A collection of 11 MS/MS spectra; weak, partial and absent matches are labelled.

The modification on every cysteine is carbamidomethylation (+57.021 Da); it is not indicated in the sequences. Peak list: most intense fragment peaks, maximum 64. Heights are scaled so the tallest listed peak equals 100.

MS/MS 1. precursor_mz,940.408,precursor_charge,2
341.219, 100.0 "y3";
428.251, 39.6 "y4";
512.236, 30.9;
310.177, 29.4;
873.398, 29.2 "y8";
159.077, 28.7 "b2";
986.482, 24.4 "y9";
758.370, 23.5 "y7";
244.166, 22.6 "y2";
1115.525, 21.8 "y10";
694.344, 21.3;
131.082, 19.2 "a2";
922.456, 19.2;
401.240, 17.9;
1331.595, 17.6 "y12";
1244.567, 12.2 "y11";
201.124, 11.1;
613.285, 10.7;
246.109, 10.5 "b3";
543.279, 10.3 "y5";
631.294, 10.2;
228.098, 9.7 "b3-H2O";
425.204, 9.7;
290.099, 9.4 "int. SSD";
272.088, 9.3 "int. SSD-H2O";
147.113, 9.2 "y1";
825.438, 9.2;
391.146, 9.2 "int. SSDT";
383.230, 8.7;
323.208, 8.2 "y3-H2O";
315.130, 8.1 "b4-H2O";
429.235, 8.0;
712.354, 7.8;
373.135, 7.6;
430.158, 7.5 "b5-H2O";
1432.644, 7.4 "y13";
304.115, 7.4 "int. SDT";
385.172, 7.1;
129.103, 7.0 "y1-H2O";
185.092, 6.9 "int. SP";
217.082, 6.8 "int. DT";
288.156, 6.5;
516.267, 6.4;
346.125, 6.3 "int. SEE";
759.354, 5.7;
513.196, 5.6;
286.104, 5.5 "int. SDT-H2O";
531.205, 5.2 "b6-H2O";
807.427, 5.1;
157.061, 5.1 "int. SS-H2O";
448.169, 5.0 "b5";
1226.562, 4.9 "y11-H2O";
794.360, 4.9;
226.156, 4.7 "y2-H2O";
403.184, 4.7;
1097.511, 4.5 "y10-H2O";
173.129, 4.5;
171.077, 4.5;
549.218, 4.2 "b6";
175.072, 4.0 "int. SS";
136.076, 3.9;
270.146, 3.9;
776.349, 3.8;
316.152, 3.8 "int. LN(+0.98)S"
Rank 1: SASSDTSEELN(+0.98)SQDSPPK
Confidence: moderate, 80%
Other contenders: SASSDTSEELNSQ(+0.98)DSPPK (very weak, 15%)
Protein: Na(+)/H(+) exchange regulatory cofactor NHE-RF1 (NHERF1, O14745); Residues: 288-305

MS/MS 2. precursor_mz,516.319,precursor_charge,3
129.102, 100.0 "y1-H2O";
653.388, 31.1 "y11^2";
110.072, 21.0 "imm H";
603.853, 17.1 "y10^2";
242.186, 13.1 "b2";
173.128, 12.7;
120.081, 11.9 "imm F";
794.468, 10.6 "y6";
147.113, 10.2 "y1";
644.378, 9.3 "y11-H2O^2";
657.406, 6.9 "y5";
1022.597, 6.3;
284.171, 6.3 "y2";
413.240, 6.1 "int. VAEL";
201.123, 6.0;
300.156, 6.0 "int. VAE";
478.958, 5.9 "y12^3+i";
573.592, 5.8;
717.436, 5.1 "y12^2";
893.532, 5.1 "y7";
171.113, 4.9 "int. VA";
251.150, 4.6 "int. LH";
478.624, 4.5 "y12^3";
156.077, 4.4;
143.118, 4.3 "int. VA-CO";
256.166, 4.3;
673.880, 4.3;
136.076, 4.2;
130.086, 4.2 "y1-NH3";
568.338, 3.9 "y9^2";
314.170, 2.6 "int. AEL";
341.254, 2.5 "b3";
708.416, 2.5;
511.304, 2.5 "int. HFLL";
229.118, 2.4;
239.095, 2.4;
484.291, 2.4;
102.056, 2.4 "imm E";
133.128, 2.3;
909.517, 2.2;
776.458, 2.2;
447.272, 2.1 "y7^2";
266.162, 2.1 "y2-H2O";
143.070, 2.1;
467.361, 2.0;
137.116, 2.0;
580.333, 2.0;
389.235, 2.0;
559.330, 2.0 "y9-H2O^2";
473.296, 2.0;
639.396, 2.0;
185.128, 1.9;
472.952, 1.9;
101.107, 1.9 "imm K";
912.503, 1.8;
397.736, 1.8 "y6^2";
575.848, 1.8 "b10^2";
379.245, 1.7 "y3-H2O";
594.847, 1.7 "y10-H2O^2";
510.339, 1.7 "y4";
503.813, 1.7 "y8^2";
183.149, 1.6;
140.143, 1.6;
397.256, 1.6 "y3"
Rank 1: LKVAELVHFLLHK
Confidence: very strong, 99%
Calculated mass: 1545.9395 Da; Share of listed intensity explained: 79%; Protein: Melanoma-associated antigen 9 (MAGEA9, P43362); Residues: 110-122; Order not shown by the fragments: none

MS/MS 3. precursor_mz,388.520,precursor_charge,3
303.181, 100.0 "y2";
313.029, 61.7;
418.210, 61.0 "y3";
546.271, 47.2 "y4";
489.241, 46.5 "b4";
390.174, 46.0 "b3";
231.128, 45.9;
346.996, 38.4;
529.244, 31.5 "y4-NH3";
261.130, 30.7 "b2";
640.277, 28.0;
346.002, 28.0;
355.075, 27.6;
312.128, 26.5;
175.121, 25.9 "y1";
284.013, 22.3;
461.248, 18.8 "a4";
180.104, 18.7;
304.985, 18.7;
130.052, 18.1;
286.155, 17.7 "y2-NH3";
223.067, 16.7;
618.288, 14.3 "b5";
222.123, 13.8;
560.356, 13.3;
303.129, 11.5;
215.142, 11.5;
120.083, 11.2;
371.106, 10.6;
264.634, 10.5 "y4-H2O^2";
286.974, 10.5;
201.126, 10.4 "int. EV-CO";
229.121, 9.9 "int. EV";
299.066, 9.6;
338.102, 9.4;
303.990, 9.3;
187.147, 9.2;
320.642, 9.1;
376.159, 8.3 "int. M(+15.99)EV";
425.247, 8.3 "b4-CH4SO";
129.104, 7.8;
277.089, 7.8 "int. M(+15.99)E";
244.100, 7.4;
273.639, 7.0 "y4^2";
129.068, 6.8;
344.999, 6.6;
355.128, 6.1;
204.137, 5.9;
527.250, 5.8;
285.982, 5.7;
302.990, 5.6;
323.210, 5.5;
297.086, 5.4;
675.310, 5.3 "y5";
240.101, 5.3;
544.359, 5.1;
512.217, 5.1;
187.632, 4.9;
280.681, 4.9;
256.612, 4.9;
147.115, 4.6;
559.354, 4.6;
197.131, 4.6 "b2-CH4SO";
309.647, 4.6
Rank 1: LM(+15.99)EVEQDQR
Confidence: very strong, 99%
Calculated mass: 1162.5288 Da; Share of listed intensity explained: 46%; Protein: CaM kinase-like vesicle-associated protein (CAMKV, Q8NCB2); Residues: 266-274; Order not shown by the fragments: L1-M2

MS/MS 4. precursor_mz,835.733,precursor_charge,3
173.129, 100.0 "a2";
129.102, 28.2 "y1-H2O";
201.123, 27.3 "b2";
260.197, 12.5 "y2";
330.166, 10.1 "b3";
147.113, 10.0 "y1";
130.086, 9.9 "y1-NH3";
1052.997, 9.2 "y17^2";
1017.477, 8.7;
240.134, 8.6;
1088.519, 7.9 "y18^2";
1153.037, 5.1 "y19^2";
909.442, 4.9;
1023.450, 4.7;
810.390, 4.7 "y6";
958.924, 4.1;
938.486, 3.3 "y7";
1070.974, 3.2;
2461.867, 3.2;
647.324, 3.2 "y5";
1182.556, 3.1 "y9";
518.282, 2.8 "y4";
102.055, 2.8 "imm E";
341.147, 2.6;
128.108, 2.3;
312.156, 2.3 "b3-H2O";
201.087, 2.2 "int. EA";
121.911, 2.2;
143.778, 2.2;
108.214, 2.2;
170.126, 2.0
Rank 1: SLEAQ(+0.98)ADKYSTKEDKYEEEIK
Confidence: very strong, 99%
Calculated mass: 2504.1806 Da; Share of listed intensity explained: 83%; Protein: Tropomyosin beta chain (TPM2, P07951); Residues: 206-226; Order not shown by the fragments: S1-L2, Q5-K12, E13-D14

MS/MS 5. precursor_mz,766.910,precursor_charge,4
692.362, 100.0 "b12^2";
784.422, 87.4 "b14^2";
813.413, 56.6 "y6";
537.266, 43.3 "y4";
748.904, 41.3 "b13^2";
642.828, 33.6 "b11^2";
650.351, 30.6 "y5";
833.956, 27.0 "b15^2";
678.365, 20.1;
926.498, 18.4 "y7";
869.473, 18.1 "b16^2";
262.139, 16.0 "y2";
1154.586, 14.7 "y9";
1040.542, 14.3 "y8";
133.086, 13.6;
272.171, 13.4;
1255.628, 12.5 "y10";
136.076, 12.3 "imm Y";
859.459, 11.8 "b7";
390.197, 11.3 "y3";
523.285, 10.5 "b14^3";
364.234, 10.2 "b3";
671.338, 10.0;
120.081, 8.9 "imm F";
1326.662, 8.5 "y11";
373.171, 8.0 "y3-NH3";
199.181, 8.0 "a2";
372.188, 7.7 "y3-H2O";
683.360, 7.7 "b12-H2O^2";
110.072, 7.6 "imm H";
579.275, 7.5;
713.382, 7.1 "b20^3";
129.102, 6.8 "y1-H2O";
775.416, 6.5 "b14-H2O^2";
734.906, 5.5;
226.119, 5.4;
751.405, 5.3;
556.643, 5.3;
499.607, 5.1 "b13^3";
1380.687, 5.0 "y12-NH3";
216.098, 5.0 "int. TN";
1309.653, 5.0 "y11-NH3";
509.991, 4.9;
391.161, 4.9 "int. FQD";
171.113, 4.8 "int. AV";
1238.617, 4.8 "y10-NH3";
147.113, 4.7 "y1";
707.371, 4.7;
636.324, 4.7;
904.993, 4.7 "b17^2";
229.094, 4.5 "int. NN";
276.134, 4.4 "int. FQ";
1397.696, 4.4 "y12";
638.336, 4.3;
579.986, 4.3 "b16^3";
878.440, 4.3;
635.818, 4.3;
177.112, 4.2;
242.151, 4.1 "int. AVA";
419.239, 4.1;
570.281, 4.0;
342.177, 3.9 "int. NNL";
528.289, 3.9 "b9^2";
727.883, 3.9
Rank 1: ILHTAWHPVDNVIAVAATNNLYIFQDK isolated at M+1
Confidence: strong, 90%
Calculated mass: 3062.5978 Da; Share of listed intensity explained: 85%; Protein: Serine/threonine-protein phosphatase 2A 55 kDa regulatory subunit B delta isoform (PPP2R2D, Q66LE6); Residues: 425-451; Order not shown by the fragments: I1-H3, T4-H7, P8-V9, D10-N11

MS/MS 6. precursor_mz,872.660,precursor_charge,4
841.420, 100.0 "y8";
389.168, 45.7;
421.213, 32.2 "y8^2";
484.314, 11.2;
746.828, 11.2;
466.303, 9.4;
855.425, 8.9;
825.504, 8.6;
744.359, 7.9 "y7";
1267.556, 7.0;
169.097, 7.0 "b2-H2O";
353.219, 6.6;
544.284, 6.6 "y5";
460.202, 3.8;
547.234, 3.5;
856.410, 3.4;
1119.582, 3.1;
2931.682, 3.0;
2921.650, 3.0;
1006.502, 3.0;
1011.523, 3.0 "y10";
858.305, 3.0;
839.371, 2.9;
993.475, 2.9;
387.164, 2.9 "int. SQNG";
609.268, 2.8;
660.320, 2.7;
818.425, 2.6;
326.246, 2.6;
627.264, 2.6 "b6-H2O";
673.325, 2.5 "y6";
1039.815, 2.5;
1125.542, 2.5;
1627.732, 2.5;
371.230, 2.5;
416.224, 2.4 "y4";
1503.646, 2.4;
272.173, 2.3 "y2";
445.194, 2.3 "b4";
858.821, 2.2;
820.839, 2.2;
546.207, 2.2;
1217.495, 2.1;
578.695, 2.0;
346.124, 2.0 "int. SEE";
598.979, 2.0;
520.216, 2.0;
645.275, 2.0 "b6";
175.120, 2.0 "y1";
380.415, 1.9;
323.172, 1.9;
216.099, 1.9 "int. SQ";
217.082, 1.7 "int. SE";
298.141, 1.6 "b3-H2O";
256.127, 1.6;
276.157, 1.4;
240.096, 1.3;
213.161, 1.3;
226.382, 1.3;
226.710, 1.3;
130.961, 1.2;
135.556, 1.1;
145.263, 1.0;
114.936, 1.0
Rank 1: VSEEAESQQQWDTSKGEQVSQNGLPAEQGSPR isolated at M+1
Confidence: weak, 50%
Other contenders: VSEEAESQQQWDTSKGEQVSQN(+0.98)GLPAEQGSPR (very weak, 20%)

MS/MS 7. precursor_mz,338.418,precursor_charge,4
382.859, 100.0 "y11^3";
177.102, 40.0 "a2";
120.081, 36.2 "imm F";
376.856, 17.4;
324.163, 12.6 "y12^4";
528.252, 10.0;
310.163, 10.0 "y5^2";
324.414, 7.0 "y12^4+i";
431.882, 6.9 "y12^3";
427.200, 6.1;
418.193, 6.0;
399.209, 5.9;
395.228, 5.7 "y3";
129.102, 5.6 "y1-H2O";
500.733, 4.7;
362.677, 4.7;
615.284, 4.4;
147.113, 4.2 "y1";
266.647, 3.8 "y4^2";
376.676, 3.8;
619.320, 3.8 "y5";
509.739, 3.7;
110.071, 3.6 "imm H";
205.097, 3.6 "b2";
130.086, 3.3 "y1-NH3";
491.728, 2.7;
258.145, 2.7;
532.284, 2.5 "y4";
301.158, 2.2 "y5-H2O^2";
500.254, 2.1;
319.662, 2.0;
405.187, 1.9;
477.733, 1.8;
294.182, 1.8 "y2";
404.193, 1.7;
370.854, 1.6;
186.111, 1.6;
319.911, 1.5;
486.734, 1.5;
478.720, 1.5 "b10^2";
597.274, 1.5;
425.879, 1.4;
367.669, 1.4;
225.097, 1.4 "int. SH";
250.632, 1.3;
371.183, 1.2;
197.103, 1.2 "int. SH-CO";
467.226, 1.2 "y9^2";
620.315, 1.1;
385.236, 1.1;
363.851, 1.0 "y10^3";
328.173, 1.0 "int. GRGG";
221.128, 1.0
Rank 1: GFGRGGAESHTFK
Confidence: very strong, 99%
Calculated mass: 1349.6476 Da; Share of listed intensity explained: 73%; Protein: Cysteine-rich protein 1 (CRIP1, P50238); Residues: 65-77; Order not shown by the fragments: G5-E8

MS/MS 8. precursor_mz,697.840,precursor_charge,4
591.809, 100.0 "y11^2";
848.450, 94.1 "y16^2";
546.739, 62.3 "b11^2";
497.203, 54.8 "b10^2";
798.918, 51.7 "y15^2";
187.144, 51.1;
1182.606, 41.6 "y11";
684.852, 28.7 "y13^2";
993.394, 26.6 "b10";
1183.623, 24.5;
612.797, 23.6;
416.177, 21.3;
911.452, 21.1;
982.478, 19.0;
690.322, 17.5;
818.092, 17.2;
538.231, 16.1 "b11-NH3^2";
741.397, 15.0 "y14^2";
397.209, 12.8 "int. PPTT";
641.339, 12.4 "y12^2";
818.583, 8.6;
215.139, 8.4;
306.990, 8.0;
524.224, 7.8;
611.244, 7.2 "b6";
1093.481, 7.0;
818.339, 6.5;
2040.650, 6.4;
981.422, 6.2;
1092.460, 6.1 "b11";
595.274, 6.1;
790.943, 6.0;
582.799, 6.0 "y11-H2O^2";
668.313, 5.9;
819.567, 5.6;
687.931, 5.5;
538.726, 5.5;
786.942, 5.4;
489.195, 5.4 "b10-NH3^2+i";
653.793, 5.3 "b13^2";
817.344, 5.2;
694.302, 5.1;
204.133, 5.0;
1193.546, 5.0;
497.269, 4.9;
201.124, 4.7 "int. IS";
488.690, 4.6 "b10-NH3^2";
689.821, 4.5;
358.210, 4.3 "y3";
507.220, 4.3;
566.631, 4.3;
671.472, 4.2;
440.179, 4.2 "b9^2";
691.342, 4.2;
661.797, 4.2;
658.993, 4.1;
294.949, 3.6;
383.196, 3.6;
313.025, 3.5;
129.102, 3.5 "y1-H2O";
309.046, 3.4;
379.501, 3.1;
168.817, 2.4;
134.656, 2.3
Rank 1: AAHDESPGNNVVDISVPPTTDGQKPNK isolated at M+1
Confidence: strong, 90%
Calculated mass: 2786.3471 Da; Share of listed intensity explained: 60%; Protein: Ras-related protein Rab-11B (RAB11B, Q15907); Residues: 185-211; Order not shown by the fragments: A1-S6, P7-N9, P17-K24, P25-K27

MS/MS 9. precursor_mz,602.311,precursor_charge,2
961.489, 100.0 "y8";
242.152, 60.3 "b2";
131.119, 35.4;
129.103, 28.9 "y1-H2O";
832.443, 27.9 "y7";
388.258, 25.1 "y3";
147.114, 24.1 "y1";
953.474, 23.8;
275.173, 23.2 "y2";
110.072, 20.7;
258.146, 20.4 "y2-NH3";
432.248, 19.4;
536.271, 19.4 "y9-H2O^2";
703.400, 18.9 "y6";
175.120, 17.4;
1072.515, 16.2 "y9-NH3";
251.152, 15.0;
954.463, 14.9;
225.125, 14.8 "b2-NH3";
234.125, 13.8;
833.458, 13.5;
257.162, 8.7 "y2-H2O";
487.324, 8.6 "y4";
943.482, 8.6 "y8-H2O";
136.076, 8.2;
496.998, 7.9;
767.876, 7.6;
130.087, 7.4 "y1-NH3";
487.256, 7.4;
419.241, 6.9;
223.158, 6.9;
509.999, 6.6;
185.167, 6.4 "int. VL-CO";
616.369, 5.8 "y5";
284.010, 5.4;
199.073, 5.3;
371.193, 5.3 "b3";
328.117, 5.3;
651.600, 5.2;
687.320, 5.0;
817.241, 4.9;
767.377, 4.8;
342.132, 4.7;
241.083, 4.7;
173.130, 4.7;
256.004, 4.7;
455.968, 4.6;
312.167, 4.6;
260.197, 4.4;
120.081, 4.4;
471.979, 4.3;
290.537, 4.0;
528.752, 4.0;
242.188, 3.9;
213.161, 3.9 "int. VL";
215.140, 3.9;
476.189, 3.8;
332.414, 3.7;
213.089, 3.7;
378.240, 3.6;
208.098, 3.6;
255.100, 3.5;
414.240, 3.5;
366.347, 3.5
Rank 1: LQEESEVLQK isolated at M+1
Confidence: strong, 90%
Calculated mass: 1201.6190 Da; Share of listed intensity explained: 56%; Protein: Queuine tRNA-ribosyltransferase accessory subunit 2 (QTRT2, Q9H974); Residues: 177-186; Order not shown by the fragments: L1-Q2

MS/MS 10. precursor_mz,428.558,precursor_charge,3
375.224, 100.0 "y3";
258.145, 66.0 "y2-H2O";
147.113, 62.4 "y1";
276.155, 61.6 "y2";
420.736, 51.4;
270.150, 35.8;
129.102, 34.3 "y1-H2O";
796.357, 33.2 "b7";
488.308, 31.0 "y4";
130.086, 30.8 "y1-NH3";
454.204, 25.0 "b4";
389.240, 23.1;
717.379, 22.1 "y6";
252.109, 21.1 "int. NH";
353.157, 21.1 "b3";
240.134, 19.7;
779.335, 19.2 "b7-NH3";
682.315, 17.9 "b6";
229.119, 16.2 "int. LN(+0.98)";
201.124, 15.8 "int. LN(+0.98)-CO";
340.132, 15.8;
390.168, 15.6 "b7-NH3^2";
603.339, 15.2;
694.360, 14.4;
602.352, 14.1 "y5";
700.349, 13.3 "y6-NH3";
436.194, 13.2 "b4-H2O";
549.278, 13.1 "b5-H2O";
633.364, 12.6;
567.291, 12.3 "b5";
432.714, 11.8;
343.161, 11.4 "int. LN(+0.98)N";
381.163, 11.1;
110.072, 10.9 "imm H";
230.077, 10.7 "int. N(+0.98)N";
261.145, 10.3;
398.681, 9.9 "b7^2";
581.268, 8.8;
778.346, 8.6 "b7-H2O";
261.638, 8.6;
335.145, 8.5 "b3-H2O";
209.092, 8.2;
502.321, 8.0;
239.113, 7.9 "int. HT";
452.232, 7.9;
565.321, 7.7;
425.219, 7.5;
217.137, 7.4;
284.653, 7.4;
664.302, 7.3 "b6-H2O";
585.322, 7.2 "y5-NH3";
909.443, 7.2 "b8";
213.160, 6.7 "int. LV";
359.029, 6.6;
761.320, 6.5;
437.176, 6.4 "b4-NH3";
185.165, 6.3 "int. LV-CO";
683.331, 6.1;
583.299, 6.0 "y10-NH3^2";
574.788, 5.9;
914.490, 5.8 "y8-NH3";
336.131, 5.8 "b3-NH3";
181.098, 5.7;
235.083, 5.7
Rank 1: TNHTLN(+0.98)NLVEK
Confidence: strong, 95%
Other contenders: TNHTLNN(+0.98)LVEK (very weak, 5%)
Calculated mass: 1282.6517 Da; Share of listed intensity explained: 70%; Protein: E3 ubiquitin-protein ligase TRIM35 (TRIM35, Q9UPQ4); Residues: 71-81; Order not shown by the fragments: T1-H3

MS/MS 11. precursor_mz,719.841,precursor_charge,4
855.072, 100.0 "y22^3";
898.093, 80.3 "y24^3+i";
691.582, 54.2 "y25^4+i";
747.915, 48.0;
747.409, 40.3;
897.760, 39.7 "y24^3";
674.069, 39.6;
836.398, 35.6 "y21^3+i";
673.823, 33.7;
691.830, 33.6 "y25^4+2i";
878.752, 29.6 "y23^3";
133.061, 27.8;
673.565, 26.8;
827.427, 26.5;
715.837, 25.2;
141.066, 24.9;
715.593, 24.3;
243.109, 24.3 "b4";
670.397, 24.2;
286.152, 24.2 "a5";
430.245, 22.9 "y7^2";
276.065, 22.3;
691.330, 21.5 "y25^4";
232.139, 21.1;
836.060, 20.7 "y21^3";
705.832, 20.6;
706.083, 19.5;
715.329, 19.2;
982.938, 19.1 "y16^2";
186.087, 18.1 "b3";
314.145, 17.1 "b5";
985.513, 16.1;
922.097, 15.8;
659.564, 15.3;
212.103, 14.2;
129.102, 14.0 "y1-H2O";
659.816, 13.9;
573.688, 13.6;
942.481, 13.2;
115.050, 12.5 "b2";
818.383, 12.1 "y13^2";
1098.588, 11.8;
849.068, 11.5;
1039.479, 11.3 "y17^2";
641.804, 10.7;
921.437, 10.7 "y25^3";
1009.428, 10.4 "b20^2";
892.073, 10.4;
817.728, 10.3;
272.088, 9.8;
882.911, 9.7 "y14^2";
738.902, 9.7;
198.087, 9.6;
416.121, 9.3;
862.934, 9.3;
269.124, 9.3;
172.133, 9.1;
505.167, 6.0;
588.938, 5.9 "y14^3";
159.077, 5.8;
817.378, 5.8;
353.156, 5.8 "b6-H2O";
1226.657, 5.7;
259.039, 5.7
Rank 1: GGAGAGGGWKLAEEESCREDVTRVCPK
Confidence: strong, 90%
Calculated mass: 2875.3341 Da; Share of listed intensity explained: 48%; Protein: Golgi apparatus protein 1 (GLG1, Q92896); Residues: 102-128; Order not shown by the fragments: G7-K10, A12-E13, E15-D20, V21-K27

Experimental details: The sample originates from Homo sapiens. The digest was prepared with trypsin. Peptide fragmentation: HCD.